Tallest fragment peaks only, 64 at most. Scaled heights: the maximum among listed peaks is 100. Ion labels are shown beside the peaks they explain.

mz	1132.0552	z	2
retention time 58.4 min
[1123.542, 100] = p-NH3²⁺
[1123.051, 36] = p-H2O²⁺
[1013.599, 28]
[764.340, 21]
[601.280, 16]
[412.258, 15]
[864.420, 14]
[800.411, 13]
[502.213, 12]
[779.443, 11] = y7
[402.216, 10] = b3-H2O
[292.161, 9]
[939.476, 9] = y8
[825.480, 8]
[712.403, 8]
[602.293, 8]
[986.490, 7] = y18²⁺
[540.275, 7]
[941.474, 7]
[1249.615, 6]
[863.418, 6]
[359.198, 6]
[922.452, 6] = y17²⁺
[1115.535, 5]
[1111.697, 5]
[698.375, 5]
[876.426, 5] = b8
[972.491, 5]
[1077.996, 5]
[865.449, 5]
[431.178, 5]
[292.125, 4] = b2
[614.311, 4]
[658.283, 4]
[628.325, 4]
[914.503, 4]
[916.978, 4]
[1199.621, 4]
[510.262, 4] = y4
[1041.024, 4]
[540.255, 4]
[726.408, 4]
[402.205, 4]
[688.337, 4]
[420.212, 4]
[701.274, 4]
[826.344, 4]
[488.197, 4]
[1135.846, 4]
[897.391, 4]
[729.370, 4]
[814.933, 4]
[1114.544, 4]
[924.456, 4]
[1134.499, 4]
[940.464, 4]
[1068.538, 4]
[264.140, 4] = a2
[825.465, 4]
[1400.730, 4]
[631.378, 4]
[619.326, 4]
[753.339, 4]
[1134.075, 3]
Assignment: QYKPSASNAFMVC[Carbamidomethyl]GVLYATR [90%]
Modifications: carbamidomethylation on C13
Monoisotopic mass: 2262.0925 Da
Mass error: +1.5 ppm
Cleavages seen: 6 of 19
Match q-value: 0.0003
Measured neutral mass: 2262.096 Da

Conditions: The biological source of the sample is Homo sapiens. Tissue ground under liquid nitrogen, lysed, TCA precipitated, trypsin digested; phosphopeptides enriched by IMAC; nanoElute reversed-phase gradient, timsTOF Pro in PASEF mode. Peptides were generated by digestion with trypsin.